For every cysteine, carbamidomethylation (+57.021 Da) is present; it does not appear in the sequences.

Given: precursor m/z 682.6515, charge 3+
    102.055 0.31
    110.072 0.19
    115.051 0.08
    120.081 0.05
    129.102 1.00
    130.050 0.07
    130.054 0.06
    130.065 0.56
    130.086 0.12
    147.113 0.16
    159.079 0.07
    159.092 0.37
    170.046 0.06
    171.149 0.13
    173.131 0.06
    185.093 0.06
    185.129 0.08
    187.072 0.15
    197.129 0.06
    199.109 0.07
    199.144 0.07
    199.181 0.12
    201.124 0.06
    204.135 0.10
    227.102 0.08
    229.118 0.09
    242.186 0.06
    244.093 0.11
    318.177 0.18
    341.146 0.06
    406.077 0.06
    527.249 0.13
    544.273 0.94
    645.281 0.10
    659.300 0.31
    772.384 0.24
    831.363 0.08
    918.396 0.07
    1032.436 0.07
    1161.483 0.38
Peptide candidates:
1. KTGDNEWSGGEILDPENGK (confidence 0.99)
Chemical formula: C86H132N24O34 | Precursor mass error: -0.5 ppm | Backbone bonds with an ion: 11 of 18 | Species: Cupriavidus necator | Measured neutral mass: 2044.933 Da | Order not fixed by the main ion series: K1-E6, P15-E16
Marked peaks:
mz,ion
147.113,y1
204.135,y2
318.177,y3
544.273,y5
659.300,y6
772.384,y7
645.281,b6
831.363,b7
918.396,b8
1032.436,b10
1161.483,b11
129.102,y1-H2O
130.086,y1-NH3
527.249,y5-NH3
115.051,GG internal
187.072,GE internal
199.109,PE-CO internal
201.124,LD-CO internal
227.102,PE internal
229.118,LD internal
244.093,NE internal
341.146,PEN internal
102.055,E immonium
159.092,W immonium

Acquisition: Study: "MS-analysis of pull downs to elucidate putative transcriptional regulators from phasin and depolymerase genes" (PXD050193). The biological source of the sample is Cupriavidus necator H16. Conditions of this sample: strain: Re2058/pCB113 (derived from H16); material: promoter pull-down eluate from crude protein extract; medium: mineral salts medium with canola oil and urea; treatment: promoter DNA pull-down. The sample was digested using trypsin. Analysis was carried out on Q Exactive HF. Charge deconvolution was applied to those fragments whose charge was readable.